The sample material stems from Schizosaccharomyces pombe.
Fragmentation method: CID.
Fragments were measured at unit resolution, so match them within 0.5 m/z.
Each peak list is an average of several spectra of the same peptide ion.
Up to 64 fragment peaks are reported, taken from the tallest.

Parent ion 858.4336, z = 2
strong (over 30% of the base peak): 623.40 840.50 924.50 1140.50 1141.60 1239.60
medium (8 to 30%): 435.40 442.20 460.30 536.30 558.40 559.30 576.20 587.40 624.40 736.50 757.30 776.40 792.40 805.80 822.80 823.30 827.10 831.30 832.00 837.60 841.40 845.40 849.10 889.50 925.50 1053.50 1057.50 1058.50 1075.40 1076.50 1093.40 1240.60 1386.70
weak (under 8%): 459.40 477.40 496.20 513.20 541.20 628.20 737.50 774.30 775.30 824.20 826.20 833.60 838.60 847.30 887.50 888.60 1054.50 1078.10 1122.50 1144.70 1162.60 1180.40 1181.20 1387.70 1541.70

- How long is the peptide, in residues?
  16 amino acid residues.

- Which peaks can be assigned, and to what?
  435.40  y_3
460.30  b_5-NH3
477.40  b_5
536.30  y_4
558.40  b_6-H2O
559.30  b_6-NH3
576.20  b_6
623.40  y_5
624.40  y_5 isotope
736.50  y_6
737.50  y_6 isotope
774.30  b_8-H2O
775.30  b_8-NH3
792.40  b_8
837.60  y_7
838.60  y_7 isotope
924.50  y_8
925.50  y_8 isotope
1053.50  y_9
1054.50  y_9 isotope
1075.40  b_11-H2O
1093.40  b_11
1122.50  y_10-H2O
1140.50  y_10
1141.60  y_10 isotope
1162.60  b_12-H2O
1180.40  b_12
1239.60  y_11
1240.60  y_11 isotope
1386.70  y_12
1387.70  y_12 isotope
1541.70  b_15

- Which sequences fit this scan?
  SAGNFVSESTLSTFLR 99%

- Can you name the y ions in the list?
  y3, y4, y5, y6, y7, y8, y9, y10, y11 and y12.